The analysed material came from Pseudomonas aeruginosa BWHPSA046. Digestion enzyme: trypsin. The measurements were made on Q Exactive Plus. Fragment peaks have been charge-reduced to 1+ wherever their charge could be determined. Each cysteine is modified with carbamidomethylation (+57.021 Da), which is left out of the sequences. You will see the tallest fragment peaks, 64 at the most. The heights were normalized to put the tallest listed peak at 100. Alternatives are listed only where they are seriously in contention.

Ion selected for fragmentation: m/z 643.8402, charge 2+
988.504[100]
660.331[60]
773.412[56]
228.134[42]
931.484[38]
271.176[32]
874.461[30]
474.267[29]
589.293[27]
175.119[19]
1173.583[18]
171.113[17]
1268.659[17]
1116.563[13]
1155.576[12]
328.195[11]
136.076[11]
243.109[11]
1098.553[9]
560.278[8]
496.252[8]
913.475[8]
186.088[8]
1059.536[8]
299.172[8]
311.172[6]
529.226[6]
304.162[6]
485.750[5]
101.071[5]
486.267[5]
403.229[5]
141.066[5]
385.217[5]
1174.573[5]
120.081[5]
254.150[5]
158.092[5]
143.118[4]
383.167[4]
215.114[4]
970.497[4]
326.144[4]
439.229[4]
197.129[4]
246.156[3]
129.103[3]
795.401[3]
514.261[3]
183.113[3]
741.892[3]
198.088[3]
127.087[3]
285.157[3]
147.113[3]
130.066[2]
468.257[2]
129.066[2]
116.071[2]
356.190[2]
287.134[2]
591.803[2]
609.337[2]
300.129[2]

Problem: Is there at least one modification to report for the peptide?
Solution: The answer is no.

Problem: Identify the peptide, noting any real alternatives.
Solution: LGGAGGTLADAVER
Estimated confidence: 0.99

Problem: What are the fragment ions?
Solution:
internal GA-CO 101.071
internal GA 129.066
a2+ 143.118
y1-NH3+ 158.092
b2+ 171.113
y1+ 175.119
internal GGA 186.088
b3+ 228.134
internal GGAG 243.109
a4+ 271.176
y2-NH3+ 287.134
b4+ 299.172
y2+ 304.162
a5+ 328.195
b5+ 356.190
y3-H2O+ 385.217
y3+ 403.229
y4+ 474.267
y10-H2O++ 485.750
a7+ 486.267
b7-H2O+ 496.252
b7+ 514.261
y5+ 589.293
b8-H2O+ 609.337
y6+ 660.331
y7+ 773.412
b10-H2O+ 795.401
y8+ 874.461
y9-H2O+ 913.475
y9+ 931.484
y10-H2O+ 970.497
y10+ 988.504
y11+ 1059.536
y12-H2O+ 1098.553
y12+ 1116.563
y13-H2O+ 1155.576
y13+ 1173.583

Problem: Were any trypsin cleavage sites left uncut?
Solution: It has none.

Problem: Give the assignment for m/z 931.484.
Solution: The annotation at m/z 931.484 is y9+, which stands for the last 9 residues (GTLADAVER), charge 1+.

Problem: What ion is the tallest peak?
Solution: Identity of m/z 988.504: y10+ - the last 10 residues (GGTLADAVER), charge 1+.

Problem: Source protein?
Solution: Acyl-CoA dehydrogenase (GNQ48_24795, A0A222D8H6), residues 45 to 58 (not unique: other genes encoding it, 3).